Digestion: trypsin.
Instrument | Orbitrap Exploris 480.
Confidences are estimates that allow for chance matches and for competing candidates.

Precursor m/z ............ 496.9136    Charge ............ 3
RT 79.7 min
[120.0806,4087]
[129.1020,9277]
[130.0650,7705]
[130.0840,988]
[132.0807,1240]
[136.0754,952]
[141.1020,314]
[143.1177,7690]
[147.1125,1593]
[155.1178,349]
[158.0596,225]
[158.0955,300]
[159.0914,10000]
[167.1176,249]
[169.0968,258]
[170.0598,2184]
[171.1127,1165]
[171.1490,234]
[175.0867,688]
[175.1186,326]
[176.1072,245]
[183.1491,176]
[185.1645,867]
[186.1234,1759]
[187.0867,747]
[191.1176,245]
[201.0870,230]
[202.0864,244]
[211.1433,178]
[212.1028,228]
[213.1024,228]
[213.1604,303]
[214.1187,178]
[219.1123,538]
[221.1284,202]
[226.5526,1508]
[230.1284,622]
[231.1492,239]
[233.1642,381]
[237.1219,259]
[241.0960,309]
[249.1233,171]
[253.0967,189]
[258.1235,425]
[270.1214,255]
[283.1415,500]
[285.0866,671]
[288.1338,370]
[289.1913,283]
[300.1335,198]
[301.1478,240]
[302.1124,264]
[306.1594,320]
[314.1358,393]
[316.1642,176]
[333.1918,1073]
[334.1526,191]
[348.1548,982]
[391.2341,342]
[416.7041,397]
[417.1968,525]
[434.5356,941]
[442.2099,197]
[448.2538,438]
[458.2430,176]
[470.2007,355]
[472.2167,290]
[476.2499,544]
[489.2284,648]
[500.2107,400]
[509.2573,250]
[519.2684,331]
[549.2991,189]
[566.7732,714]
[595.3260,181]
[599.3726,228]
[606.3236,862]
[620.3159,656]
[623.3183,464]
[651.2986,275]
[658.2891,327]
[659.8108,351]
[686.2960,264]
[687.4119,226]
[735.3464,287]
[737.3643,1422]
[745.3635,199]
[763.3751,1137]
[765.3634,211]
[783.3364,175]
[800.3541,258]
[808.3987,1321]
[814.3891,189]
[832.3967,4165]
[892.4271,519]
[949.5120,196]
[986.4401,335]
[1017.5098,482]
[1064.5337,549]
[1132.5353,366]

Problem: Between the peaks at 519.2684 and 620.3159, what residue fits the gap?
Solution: The gap equals 101.0475 and corresponds to threonine (T), which has a residue mass of 101.0477.

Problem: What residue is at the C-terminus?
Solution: Lysine (K)

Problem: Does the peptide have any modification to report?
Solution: No, none.

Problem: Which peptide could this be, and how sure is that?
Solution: GLWDGKPDTWWK
Conf.: secure

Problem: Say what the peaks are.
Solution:
| m/z | ion |
|---|---|
| 147.11 | y1 |
| 333.19 | y2 |
| 519.27 | y3 |
| 620.32 | y4 |
| 735.35 | y5 |
| 832.40 | y6 |
| 416.70 | y6 2+ |
| 1017.51 | y8 |
| 509.26 | y8 2+ |
| 1132.54 | y9 |
| 566.77 | y9 2+ |
| 659.81 | y10 2+ |
| 171.11 | b2 |
| 472.22 | b4 |
| 129.10 | y1-H2O |
| 130.08 | y1-NH3 |
| 316.16 | y2-NH3 |
| 814.39 | y6-H2O |
| 651.30 | y10-NH3 2+ |
| 737.36 | b7-NH3 |
| 143.12 | a2 |
| 301.15 | internal DGK |
| 314.14 | internal PDT |
| 500.21 | internal PDTW |
| 159.09 | imm W |

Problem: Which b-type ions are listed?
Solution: b2 and b4.